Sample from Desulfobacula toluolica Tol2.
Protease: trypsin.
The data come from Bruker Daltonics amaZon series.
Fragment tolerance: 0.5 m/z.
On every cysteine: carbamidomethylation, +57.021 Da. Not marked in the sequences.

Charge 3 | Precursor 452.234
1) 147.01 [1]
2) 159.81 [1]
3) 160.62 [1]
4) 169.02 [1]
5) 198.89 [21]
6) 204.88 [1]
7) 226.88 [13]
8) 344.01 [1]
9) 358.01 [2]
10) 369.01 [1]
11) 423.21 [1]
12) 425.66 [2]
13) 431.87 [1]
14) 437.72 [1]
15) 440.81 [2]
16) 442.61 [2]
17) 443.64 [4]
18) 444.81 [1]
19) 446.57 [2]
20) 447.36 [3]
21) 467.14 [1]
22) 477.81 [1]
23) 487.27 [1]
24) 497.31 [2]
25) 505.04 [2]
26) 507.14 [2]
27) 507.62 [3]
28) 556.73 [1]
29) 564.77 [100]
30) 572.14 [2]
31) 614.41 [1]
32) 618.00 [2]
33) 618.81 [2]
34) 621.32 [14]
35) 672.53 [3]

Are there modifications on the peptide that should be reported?
The answer is no.

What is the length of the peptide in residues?
It has 11 residues.

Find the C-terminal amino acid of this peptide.
Lysine, i.e. K.

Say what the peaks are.
a2 at 198.89, b2 at 226.88, y8^2 at 507.62, y9^2 at 564.77, y10^2 at 621.32

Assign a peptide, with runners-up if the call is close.
IIDYIADEFKK (0.99)

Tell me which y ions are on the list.
y8, y9 and y10.